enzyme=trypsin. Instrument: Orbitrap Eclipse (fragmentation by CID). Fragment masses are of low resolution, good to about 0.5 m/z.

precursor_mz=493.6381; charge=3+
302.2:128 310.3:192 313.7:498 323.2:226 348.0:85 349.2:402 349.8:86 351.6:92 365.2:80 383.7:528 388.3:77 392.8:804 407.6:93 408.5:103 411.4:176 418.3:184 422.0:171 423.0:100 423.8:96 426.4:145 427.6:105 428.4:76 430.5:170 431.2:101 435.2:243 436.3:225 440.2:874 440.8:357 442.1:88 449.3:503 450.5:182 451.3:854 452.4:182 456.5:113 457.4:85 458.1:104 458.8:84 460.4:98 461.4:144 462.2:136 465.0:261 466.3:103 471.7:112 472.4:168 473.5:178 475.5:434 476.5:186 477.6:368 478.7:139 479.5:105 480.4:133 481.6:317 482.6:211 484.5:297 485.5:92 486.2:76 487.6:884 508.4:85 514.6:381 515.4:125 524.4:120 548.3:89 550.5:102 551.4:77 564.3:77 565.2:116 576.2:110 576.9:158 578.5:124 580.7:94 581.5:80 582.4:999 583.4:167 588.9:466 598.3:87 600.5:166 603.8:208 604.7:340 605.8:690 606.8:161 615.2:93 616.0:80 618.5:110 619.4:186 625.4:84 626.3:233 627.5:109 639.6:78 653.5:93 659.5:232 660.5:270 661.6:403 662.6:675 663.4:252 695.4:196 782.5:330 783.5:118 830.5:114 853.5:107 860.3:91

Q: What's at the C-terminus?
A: Lysine, K.

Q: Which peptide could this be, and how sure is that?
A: (tmtpro)-LAHASIMK(tmtpro) (prob. 95%)

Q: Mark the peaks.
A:
b3^2	313.7
b4^2	349.2
b5^2	392.8
b1	418.3
b6^2	449.3
y1	451.3
y1 M+1	452.4
a2	461.4
p-H2O^3	487.6
y2-H2O	564.3
y2	582.4
y2 M+1	583.4
b3	626.3
y3	695.4
y4	782.5
y4 M+1	783.5
y5	853.5